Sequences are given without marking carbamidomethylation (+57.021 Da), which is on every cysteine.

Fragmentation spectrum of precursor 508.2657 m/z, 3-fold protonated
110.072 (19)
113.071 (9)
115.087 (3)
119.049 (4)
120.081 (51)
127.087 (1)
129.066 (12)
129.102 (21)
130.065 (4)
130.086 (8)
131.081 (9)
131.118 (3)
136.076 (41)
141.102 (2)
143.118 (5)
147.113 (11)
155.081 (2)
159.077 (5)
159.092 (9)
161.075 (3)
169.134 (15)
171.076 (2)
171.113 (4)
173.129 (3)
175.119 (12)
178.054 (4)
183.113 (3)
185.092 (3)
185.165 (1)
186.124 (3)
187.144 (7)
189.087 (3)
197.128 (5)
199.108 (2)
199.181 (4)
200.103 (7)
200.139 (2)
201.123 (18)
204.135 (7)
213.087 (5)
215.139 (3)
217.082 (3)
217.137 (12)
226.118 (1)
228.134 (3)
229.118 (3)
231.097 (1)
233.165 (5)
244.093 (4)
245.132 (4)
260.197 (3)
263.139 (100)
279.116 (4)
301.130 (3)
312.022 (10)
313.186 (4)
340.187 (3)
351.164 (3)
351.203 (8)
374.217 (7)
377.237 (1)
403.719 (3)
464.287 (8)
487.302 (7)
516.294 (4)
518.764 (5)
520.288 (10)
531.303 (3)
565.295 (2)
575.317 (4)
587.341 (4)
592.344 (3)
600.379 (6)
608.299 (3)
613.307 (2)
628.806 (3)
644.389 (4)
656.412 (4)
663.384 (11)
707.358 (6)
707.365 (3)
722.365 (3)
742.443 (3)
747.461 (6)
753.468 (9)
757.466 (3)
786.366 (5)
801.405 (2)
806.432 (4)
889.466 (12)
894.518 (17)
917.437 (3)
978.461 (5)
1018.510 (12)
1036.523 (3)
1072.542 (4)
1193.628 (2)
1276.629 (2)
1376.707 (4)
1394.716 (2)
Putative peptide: GAEAYHFFLLAQR - confident
Modifications: none | Molecular formula: C72H103N19O18 | Calculated mass: 1521.7728 Da | Precursor mass error: +1.6 ppm | Share of listed intensity explained: 27% | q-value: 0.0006 | Stretches of unproven order: G1-A2, E3-Y5, A11-Q12
Interpreted peaks: 110.072 -> Imm-H, 120.081 -> Imm-F, 129.066 -> b2+, 136.076 -> Imm-Y, 175.119 -> y1+, 313.186 -> int. LAQ, 374.217 -> y3+, 487.302 -> y4+, 516.294 -> y8++, 600.379 -> y5+, 747.461 -> y6+, 894.518 -> y7+, 1376.707 -> y11-H2O+, 1394.716 -> y11+

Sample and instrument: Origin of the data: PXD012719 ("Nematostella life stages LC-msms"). Source organism: Nematostella vectensis. The sample was digested using trypsin. MS/MS acquired on Q Exactive. Charge deconvolution was applied to those fragments whose charge was readable.